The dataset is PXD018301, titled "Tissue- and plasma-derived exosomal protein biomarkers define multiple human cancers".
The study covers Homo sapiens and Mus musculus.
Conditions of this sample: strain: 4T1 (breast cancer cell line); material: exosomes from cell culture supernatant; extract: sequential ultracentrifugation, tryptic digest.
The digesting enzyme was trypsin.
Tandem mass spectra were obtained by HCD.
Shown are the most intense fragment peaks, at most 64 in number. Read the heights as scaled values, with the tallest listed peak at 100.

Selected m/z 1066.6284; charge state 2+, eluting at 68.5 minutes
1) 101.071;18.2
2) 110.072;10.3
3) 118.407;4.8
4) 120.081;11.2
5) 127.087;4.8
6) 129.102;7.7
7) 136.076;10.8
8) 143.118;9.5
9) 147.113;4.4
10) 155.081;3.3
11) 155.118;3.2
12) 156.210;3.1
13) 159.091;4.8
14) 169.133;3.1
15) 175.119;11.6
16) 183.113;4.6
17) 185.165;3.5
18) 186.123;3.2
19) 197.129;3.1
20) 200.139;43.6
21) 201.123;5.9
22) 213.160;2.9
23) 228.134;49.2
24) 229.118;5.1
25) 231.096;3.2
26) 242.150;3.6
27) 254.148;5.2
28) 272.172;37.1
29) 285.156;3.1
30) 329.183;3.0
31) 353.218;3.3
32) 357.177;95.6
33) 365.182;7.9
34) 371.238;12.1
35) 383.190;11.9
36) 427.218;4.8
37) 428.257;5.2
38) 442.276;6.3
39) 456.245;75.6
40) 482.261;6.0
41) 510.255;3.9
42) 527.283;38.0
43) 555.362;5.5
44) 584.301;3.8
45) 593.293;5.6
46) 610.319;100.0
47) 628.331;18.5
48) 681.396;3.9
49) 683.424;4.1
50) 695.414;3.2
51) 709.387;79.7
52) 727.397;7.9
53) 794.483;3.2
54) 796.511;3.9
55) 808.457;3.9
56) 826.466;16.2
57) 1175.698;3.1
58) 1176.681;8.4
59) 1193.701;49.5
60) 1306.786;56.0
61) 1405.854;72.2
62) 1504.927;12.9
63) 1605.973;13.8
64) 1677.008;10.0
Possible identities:
#1 [Carbamidomethyl]-AVEVATVVIQPTALQLAVPR, 75%
Identified fragments: y1 175.12, y2 272.17, y3 371.24, y4 442.28, y5 555.36, y6 683.42, y7 796.51, y11 1193.70, y12 1306.79, y13 1405.85, y14 1504.93, y15 1605.97, y16 1677.01, b2 228.13, b3 357.18, b4 456.25, b5 527.28, b6 628.33, b7 727.40, b8 826.47, y11-H2O 1175.70, y11-NH3 1176.68, y15-H2O++ 794.48, b6-H2O 610.32, b7-H2O 709.39, b8-H2O 808.46, a1 101.07, a2 200.14, a3 329.18, int VP-CO 169.13, int TV-H2O 183.11, int VI-CO 185.17, int VP 197.13, int TV 201.12, int VI 213.16, int VE 229.12, int IQ 242.15